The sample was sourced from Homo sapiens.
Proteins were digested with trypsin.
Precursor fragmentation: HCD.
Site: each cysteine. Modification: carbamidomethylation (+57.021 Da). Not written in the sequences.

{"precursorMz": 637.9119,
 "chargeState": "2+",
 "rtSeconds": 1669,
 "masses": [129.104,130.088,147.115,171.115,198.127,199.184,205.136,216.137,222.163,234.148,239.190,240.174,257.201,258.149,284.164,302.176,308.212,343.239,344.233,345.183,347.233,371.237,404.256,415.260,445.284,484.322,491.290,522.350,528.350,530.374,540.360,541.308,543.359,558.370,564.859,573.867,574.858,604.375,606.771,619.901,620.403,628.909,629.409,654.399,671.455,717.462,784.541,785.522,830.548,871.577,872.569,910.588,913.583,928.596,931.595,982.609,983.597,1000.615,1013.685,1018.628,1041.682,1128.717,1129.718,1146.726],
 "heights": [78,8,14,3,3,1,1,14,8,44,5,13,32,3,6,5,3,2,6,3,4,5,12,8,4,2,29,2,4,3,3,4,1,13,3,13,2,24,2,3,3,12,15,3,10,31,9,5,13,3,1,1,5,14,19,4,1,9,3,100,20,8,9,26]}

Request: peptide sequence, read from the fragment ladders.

At charge 2+, a precursor m/z of 637.9119 gives a neutral mass of 1273.809 Da.

y series (read from the C-terminus; start 19.018, water plus a proton):
y1 147.115: +128.097 = K
y2 234.148: +87.033 = S
y3 347.233: +113.085 = L/I
y4 404.256: +57.023 = G
y5 491.290: +87.034 = S
y6 604.375: +113.085 = L/I
y7 717.462: +113.087 = L/I
y8 830.548: +113.086 = L/I
y9 931.595: +101.047 = T
y10 1018.628: +87.033 = S
y11 1146.726: +128.098 = K
From the final y ion to the full peptide (MH+): 128.09 = K

With a proton (1.007) as the starting point, the b ladder from the N-terminus reads:
b2 257.201: +256.194 = maybe K + K
b3 344.233: +87.032 = S
b4 445.284: +101.051 = T
b5 558.370: +113.086 = L/I
b6 671.455: +113.085 = L/I
b7 784.541: +113.086 = L/I
b8 871.577: +87.036 = S
b9 928.596: +57.019 = G
b10 1041.682: +113.086 = L/I
b11 1128.717: +87.035 = S
Gap from the last b ion to MH+ - H2O: 128.09 = K

Calculated mass 1273.797 Da; matched peptide KKSTIIISGISK. The steps do not tell L from I, so the letters chosen there are not shown by the ladders.

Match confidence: 99%
Fragment annotation:
| m/z | ion |
|---|---|
| 1018.628 | y(10) |
| 129.104 | y(1)-H2O |
| 234.148 | y(2) |
| 257.201 | b(2) |
| 717.462 | y(7) |
| 491.290 | y(5) |
| 1146.726 | y(11) |
| 604.375 | y(6) |
| 1041.682 | b(10) |
| 931.595 | y(9) |
| 629.409 | parent-H2O++ iso1 |
| 147.115 | y(1) |
| 928.596 | b(9) |
| 216.137 | y(2)-H2O |
| 558.370 | b(5) |
| 830.548 | y(8) |
| 573.867 | y(11)++ |
| 240.174 | b(2)-NH3 |
| 404.256 | y(4) |
| 628.909 | parent-H2O++ |
| 671.455 | b(6) |
| 784.541 | b(7) |
| 1129.718 | b(11) iso1 |
| 1000.615 | y(10)-H2O |
| 415.260 | int. STII |
| 130.088 | y(1)-NH3 |
| 1128.717 | b(11) |
| 344.233 | b(3) |
| 284.164 | int. STI-H2O |
| 913.583 | y(9)-H2O |
| 239.190 | b(2)-H2O |
| 302.176 | int. STI |
| 371.237 | int. IISG |
| 347.233 | y(3) |
| 445.284 | b(4) |
| 540.360 | b(5)-H2O |
| 530.374 | a(5) |
| 258.149 | int. ISG |
| 1013.685 | a(10) |
| 871.577 | b(8) |
| 564.859 | b(11)++ |
| 171.115 | int. GI |
| 345.183 | int. SGIS |
| 910.588 | b(9)-H2O |